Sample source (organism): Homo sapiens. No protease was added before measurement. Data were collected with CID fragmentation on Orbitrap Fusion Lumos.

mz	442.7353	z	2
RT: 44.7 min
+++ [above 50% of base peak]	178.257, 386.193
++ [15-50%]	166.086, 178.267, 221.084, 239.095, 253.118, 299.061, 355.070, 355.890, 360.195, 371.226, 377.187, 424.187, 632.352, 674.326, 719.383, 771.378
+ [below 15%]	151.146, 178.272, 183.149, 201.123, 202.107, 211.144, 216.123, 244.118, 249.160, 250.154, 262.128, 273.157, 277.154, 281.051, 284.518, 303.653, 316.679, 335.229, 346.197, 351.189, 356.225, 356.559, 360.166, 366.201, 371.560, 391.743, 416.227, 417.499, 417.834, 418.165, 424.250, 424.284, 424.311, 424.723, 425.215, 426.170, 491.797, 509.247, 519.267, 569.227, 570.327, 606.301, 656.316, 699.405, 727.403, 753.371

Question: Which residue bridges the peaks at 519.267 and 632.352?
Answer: Gap of 113.085 observed, consistent with residue mass 113.084 for leucine or isoleucine (L/I).

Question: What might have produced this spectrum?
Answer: LPNGHLSF [almost certain, 99%]

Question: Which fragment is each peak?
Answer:
166.086	y1
253.118	y2
366.201	y3
674.326	y6
771.378	y7
386.193	y7^2
211.144	b2
519.267	b5
632.352	b6
316.679	b6^2
719.383	b7
360.195	b7^2
656.316	y6-H2O
753.371	y7-H2O
377.187	y7-H2O^2
351.189	b7-H2O^2
183.149	a2
606.301	internal PNGHLS

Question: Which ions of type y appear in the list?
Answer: y1, y2, y3, y6 and y7.